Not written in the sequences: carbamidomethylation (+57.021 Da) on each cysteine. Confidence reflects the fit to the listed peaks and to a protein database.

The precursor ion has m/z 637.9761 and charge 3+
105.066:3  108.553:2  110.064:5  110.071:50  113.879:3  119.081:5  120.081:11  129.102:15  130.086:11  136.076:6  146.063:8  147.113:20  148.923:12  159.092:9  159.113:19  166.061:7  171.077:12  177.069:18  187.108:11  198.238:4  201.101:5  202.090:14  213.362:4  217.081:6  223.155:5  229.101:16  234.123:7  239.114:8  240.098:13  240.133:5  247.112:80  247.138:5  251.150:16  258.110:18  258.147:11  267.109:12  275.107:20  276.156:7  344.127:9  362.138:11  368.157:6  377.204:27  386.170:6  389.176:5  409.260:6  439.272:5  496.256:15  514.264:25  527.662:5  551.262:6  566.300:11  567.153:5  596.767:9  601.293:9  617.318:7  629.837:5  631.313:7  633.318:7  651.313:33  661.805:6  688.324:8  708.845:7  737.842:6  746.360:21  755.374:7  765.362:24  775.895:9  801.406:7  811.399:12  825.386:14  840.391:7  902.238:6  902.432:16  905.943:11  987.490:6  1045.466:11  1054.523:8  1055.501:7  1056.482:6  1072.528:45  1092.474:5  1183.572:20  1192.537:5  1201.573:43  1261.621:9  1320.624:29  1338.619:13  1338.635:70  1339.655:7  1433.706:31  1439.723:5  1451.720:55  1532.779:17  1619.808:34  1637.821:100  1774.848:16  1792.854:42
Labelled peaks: 120.081 Imm-F, 129.102 y1-H2O, 130.086 y1-NH3, 136.076 Imm-Y, 147.113 y1, 159.092 Imm-W, 240.133 b2, 631.313 b10 2+, 651.313 b5, 688.324 b11 2+, 1261.621 b10
Plausible peptides:
* (-17.03)-QKTFYGRPNWNNEFK | 85%
* another sequence or form | 15%
PTMs: cyclisation to pyroglutamate on the N-terminus
Formula: C89H122N24O24
Theoretical neutral mass: 1910.9064 Da
Intensity explained: 9%
Backbone bonds with an ion: 5 of 14
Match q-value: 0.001

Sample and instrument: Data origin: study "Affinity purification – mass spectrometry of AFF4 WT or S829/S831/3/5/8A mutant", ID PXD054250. Organism: Homo sapiens. Sample conditions: strain: HEK293T; material: cells; treatment: insulin; dose: 100 nM; time: 30 min; extract: anti-FLAG immunoprecipitation. Proteins were cut into peptides with trypsin. The data come from Orbitrap Fusion Lumos. Note that fragments of known charge are reported as if singly charged.